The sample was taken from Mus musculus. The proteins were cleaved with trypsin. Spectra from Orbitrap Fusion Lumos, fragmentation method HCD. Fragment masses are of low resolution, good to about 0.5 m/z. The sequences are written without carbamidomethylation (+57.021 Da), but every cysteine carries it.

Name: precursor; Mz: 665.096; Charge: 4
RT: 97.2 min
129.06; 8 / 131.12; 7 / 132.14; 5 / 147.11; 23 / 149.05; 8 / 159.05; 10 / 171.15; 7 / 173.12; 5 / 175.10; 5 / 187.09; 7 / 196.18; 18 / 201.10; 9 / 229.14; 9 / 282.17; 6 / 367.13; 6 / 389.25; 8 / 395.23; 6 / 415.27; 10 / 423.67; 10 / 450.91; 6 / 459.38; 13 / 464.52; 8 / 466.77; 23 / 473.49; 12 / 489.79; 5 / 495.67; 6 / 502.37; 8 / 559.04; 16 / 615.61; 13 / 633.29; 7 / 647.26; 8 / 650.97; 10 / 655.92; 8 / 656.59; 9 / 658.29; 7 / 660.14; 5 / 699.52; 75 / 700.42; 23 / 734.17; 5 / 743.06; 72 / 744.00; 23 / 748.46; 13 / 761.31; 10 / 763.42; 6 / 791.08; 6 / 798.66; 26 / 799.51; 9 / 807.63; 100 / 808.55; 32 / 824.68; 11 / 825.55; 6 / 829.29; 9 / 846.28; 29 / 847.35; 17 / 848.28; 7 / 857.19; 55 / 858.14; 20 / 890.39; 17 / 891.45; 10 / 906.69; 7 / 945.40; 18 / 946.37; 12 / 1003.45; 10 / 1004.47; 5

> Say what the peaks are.
175.10 is y_1; 389.25 is y_3; 633.29 is y_5; 761.31 is y_6; 890.39 is y_7; 1003.45 is y_8; 502.37 is y_8++; 559.04 is y_9++; 615.61 is y_10++; 650.97 is y_11++; 699.52 is y_12++; 466.77 is y_12+++; 743.06 is y_13++; 495.67 is y_13+++; 807.63 is y_14++; 857.19 is y_15++; 906.69 is y_16++; 824.68 is y_22+++; 846.28 is b_7; 423.67 is b_7++; 945.40 is b_8; 473.49 is b_8++; 829.29 is b_7-NH3; 159.05 is immonium W; 847.35 is b_7 isotope; 891.45 is y_7 isotope; 946.37 is b_8 isotope; 1004.47 is y_8 isotope

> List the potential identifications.
WTKDGEEVVESPALLLEKEDTIR (secure, 99%)

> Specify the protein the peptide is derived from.
Obscurin-like protein 1 (Obsl1, D3YYU8), residues 931 to 953; it is shared, with other genes numbering 1.

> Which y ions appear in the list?
y1, y3, y5, y6, y7, y8, y9, y10, y11, y12, y13, y14, y15, y16 and y22.